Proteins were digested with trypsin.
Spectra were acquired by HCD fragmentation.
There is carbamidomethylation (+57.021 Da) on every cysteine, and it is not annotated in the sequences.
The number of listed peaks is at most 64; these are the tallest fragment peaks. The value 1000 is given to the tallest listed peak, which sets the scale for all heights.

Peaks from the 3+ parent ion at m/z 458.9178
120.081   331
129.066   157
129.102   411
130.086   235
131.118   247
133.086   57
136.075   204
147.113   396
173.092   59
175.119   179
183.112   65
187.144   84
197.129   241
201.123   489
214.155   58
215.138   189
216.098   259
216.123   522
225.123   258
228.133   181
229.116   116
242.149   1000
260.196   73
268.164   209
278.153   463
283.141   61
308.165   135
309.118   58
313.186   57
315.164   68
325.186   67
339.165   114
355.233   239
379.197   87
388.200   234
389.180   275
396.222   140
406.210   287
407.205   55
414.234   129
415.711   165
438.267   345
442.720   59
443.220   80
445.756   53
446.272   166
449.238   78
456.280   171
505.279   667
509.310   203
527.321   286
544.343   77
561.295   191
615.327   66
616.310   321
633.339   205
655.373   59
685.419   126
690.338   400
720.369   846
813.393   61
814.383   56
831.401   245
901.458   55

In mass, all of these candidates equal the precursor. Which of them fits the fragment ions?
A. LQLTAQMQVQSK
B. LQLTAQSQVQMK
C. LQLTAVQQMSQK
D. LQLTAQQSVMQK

B. In terms of matched b and y ions, the counts are 7 for A, 11 for B, 5 for C and 9 for D.

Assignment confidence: almost certain, 99%
Ions assigned:
* 129.102 = y1-H2O+
* 130.086 = y1-NH3+
* 147.113 = y1+
* 173.092 = int. TA
* 187.144 = int. LT-CO
* 197.129 = int. LT-H2O
* 214.155 = a2+
* 215.138 = int. LT
* 216.098 = int. QS
* 225.123 = b2-NH3+
* 228.133 = int. QV
* 242.149 = b2+
* 278.153 = y2+
* 315.164 = int. SQV
* 355.233 = b3+
* 388.200 = y3-H2O+
* 389.180 = y3-NH3+
* 406.210 = y3+
* 414.234 = int. QLTA
* 415.711 = y7-H2O++
* 438.267 = b4-H2O+
* 456.280 = b4+
* 505.279 = y4+
* 509.310 = b5-H2O+
* 527.321 = b5+
* 616.310 = y5-NH3+
* 633.339 = y5+
* 655.373 = b6+
* 720.369 = y6+
* 831.401 = y7-NH3+
* 901.458 = y8-H2O+